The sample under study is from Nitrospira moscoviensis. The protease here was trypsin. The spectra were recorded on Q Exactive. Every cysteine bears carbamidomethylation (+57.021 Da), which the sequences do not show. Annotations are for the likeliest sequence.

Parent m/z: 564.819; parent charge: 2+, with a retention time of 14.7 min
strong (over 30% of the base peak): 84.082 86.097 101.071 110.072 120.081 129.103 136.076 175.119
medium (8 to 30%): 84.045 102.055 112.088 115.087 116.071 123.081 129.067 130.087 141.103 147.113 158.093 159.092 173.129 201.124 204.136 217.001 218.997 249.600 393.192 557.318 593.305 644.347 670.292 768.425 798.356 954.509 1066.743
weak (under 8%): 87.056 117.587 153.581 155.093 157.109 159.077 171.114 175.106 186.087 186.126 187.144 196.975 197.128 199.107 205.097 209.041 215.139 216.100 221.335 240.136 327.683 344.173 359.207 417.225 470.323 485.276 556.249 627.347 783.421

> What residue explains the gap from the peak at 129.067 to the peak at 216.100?
The separation is 87.033, consistent with serine (S) at residue mass 87.032.

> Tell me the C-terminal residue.
Arginine, symbol R.

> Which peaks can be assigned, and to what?
m/z 175.119: y1
m/z 557.318: y4
m/z 644.347: y5
m/z 129.067: b2
m/z 216.100: b3
m/z 485.276: b5
m/z 768.425: b8
m/z 954.509: b9
m/z 157.109: y1-H2O
m/z 158.093: y1-NH3
m/z 344.173: y2-NH3
m/z 783.421: y6-NH3
m/z 101.071: a2
m/z 86.097: imm(L/I)
m/z 112.088: imm(R-NH3)
m/z 159.092: imm(W)

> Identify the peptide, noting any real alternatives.
AGSLRSPVWR (secure)

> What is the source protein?
Large ribosomal subunit protein uL4 (rplD, A0A0K2G9L7), residues 75 to 84.

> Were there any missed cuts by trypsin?
The peptide has 1, after R5.

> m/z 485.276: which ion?
m/z 485.276 corresponds to b5, i.e. the first 5 residues (AGSLR), charge 1+.